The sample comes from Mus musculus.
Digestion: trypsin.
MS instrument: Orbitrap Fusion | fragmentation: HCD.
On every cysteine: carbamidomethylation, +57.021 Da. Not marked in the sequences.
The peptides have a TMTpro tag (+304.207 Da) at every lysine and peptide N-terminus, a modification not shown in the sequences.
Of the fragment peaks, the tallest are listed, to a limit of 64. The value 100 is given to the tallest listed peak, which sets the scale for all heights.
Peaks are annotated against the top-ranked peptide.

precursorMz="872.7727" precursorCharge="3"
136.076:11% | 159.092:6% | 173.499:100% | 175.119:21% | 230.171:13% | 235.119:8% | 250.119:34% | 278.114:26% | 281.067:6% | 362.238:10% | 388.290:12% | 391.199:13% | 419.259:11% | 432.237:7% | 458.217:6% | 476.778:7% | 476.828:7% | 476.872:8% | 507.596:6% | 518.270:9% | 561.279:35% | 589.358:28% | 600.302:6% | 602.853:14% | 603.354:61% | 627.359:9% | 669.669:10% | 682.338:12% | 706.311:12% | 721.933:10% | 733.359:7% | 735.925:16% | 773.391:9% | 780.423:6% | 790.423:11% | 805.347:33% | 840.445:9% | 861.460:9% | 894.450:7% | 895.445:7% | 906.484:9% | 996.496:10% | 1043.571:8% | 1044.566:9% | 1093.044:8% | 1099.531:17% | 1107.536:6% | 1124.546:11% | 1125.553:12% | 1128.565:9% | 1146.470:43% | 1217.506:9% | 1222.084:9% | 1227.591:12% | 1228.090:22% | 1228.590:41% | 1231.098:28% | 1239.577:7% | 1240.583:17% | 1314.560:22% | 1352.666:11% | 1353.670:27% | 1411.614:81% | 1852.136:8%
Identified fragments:
175.119  y(1) +R
432.237  y(3) +AW
561.279  y(4) +E
805.347  y(6) +ED
1146.470  y(9) +PED
1217.506  y(10) +A
1314.560  y(11) +P
1411.614  y(12) +P
706.311  y(12) 2+
1099.531  y(16) 2+
733.359  y(16) 3+
362.238  b(1) +G
419.259  b(2) +G
773.391  b(5) +PPC
603.354  b(6) 2+ +K
735.925  b(9) 2+ +PPA
906.484  b(12) 2+ +PED
1093.044  b(15) 2+ +EDE
1128.565  b(16) 2+ +A
159.092  imm W
Top hit: GGPPCKPPAPEDEDEAWR
P(correct): 99%
Monoisotopic mass: 2615.2935 Da
Error: +1.0 ppm
Bond coverage: 12 of 17
Protein: Protein PRRC2A (Prrc2a, Q7TSC1)
Protein positions: 431-448
Taxon: Mus musculus
Observed mass: 2615.296 Da
Residues whose order the peaks leave open: P3-C5, P10-D12, E13-D14